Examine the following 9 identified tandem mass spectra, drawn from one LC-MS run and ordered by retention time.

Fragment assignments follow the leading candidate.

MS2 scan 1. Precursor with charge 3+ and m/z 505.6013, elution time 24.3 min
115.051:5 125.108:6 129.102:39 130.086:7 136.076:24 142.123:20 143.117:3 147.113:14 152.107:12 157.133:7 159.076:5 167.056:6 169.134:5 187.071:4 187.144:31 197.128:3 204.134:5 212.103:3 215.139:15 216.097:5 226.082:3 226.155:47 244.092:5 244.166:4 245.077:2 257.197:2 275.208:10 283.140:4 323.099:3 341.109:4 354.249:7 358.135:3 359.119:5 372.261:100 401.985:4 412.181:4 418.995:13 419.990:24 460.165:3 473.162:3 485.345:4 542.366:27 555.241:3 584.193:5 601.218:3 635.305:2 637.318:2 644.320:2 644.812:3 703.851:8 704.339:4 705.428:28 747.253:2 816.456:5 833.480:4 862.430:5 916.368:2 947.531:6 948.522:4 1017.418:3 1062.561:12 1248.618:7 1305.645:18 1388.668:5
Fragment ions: 129.102 y1-H2O, 130.086 y1-NH3, 147.113 y1, 637.318 y5, 862.430 y7
Potential peptides:
1. KIPNAEPQEITM(+15.99)K | 90%
Modified residues: oxidation on M12

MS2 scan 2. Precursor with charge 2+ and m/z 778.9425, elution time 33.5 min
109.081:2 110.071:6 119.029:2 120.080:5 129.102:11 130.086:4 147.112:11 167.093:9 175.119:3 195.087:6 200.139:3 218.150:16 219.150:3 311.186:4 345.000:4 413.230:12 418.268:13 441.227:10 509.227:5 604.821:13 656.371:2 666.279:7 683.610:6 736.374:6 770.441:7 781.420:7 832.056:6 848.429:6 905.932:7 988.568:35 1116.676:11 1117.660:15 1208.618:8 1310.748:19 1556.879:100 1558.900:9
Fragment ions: 110.071 immonium H, 120.080 immonium F, 129.102 y1-H2O, 130.086 y1-NH3, 147.112 y1, 200.139 y2-H2O, 218.150 y2, 219.150 a2, 413.230 a4, 418.268 y4, 441.227 b4, 604.821 b12-H2O++, 770.441 parent-NH3++, 988.568 y10, 1116.676 y11, 1310.748 y13, 1556.879 parent
Potential peptides:
1. FVGHKGDVLSVSIAK | 90%
Modified residues: none

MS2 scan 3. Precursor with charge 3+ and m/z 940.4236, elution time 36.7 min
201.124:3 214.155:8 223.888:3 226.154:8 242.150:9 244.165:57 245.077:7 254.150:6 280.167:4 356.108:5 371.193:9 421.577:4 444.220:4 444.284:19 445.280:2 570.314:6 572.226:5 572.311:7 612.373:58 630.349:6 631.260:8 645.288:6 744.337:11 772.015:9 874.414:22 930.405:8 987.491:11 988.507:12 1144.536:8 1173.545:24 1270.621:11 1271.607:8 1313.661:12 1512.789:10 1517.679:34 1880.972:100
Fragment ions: 226.154 y2-H2O, 244.165 y2, 254.150 b3-H2O, 371.193 y7-H2O++, 572.311 b6, 630.349 y6, 874.414 y8, 987.491 y9, 1144.536 b11, 1173.545 y11, 1517.679 b14
Potential peptides:
1. ASLGDKKAEDEEEDEGEIDETGLDPK | 90%
Modified residues: none

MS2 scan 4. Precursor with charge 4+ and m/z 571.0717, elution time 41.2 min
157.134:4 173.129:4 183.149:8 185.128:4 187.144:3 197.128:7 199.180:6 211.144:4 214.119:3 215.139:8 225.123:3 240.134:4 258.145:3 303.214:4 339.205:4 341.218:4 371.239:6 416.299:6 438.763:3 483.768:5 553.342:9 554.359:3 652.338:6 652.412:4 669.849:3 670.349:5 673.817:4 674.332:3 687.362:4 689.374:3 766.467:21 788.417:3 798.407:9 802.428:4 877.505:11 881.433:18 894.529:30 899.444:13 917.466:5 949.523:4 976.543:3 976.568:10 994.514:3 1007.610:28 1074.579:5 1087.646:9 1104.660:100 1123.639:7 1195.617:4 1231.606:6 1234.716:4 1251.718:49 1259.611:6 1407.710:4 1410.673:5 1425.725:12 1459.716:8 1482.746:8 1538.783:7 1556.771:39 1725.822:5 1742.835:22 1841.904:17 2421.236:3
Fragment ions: 183.149 PL-CO internal, 211.144 PL internal, 214.119 NV internal, 215.139 a2, 225.123 b2-H2O, 240.134 EK-H2O internal, 258.145 EK internal, 303.214 y2, 339.205 PLQ internal, 416.299 y3, 670.349 b6-H2O, 689.374 PLQNVH internal, 766.467 y6, 798.407 b7-H2O, 877.505 y7-NH3, 894.529 y7, 899.444 b8-H2O, 917.466 b8, 1007.610 y8, 1087.646 y9-NH3, 1104.660 y9, 1234.716 y10-NH3, 1251.718 y10
Potential peptides:
1. EIEKSTQTIFPLQNVHIRK | 90%
Modified residues: none
Likely co-fragmented peptide: IINVVGEPIDDRGPIEC(+57.02)KEK (4+, m/z 571.05): 341.218 b3, 1231.606 y10, 1459.716 y12, 1556.771 y13, 1742.835 y15, 1841.904 y16

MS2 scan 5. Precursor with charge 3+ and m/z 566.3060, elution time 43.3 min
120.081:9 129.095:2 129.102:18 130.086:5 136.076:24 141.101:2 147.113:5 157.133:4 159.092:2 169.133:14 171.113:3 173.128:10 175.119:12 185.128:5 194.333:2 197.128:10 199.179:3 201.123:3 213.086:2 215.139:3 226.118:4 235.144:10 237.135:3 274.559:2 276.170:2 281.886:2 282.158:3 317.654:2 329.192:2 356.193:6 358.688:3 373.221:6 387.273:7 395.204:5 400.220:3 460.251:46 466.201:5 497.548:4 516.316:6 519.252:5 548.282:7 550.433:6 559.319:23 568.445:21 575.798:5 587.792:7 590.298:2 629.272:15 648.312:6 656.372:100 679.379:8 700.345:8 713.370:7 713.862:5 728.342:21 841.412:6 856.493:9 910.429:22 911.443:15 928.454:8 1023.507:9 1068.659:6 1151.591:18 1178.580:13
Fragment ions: 136.076 immonium Y, 169.133 PV-CO internal, 173.128 IS-CO internal, 175.119 y1, 197.128 PV internal, 201.123 IS internal, 235.144 a2, 237.135 HV internal, 276.170 y2, 356.193 y3-NH3, 373.221 y3, 460.251 y4, 559.319 y5, 629.272 b5, 656.372 y6, 700.345 a6, 728.342 b6, 841.412 b7, 856.493 y8, 910.429 b8-H2O, 911.443 b8-NH3, 928.454 b8, 1023.507 b9-H2O, 1068.659 y10
Potential peptides:
1. YVNDHVISIPVSPTR | 99%
Modified residues: none

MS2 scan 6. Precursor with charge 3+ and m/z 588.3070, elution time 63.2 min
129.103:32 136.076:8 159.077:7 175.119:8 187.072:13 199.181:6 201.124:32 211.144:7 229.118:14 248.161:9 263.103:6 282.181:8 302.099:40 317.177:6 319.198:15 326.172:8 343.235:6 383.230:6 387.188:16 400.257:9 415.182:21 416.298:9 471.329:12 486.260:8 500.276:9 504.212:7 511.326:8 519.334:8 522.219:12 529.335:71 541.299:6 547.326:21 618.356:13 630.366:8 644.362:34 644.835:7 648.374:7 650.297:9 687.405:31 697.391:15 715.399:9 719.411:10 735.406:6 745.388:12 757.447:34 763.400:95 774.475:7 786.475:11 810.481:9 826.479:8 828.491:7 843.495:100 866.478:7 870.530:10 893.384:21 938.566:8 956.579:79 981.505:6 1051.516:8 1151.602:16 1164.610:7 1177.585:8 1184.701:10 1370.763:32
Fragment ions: 129.103 y1-H2O, 248.161 y2, 319.198 y3, 511.326 y5-H2O, 529.335 y5, 644.362 y6, 650.297 b5, 757.447 y7, 870.530 y8, 893.384 b7
Potential peptides:
1. NKEMFDQLIDPLATK | 99%
Modified residues: none

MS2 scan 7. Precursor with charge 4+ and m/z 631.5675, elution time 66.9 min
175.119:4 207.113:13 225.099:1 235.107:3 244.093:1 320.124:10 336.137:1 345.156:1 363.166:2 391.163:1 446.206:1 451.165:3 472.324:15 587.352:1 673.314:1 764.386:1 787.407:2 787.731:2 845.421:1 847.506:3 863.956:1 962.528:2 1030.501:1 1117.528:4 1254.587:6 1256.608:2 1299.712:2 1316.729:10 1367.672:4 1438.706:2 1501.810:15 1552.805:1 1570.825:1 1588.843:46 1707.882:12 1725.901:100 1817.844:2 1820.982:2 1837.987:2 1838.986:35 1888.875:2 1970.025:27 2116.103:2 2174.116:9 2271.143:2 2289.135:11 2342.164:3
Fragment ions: 175.119 y1, 207.113 a2, 225.099 HS internal, 235.107 b2, 244.093 ADG internal, 320.124 DGF internal, 336.137 GFM internal, 391.163 ADGF internal, 451.165 DGFM internal, 472.324 y4, 587.352 y5, 847.506 y7, 962.528 y8, 1299.712 y11-NH3, 1316.729 y11, 1501.810 y13, 1570.825 y14-H2O, 1588.843 y14, 1707.882 y15-H2O, 1725.901 y15, 1820.982 y16-H2O, 1838.986 y16, 1970.025 y17, 2174.116 y19, 2271.143 y20-H2O, 2289.135 y20, 2342.164 y21-H2O
Potential peptides:
1. YADGFMIHSGQPTRDFIDIAIR | 99%
Modified residues: none

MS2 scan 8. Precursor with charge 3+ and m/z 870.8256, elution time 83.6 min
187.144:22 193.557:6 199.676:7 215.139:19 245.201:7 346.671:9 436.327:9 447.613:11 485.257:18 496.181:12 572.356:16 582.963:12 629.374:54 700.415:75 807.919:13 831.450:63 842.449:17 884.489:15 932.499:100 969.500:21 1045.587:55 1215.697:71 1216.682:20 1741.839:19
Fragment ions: 187.144 a2, 215.139 b2, 572.356 y6, 629.374 y7, 700.415 y8, 831.450 y9, 932.499 y10, 1045.587 y11, 1215.697 y13
Potential peptides:
1. TLPTKESLQGQLVGLLTMAGGAGLVR | 90%
Modified residues: none

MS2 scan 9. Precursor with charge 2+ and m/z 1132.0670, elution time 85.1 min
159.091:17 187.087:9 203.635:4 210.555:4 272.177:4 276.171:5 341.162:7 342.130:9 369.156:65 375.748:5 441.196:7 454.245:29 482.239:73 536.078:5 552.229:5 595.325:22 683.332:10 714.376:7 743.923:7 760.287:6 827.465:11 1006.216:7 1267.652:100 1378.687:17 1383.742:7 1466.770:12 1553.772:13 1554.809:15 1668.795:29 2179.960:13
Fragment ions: 159.091 immonium W, 276.171 FK internal, 341.162 a3, 342.130 PDE internal, 369.156 b3, 441.196 PDEV internal, 454.245 a4, 482.239 b4, 595.325 b5, 714.376 y5, 827.465 y6, 1267.652 y10, 1378.687 y11-NH3, 1466.770 y12, 1553.772 y13, 1668.795 y14
Potential peptides:
1. (-17.03)-QAWLIDSAQPDEVLEYFKK | 90%
Modified residues: cyclisation to pyroglutamate on the N-terminus

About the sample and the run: Organism(s): Candida albicans. Glass-bead lysis, then 12% SDS-PAGE with 8 gel fractions per lane and in-gel tryptic digestion. C18 nanoLC with a 92 min gradient on a Q Exactive, DDA top-10 HCD. Reinjections used exclusion lists of the most abundant peptides. The protein sample was treated with trypsin for digestion. The measurements were made on Q Exactive.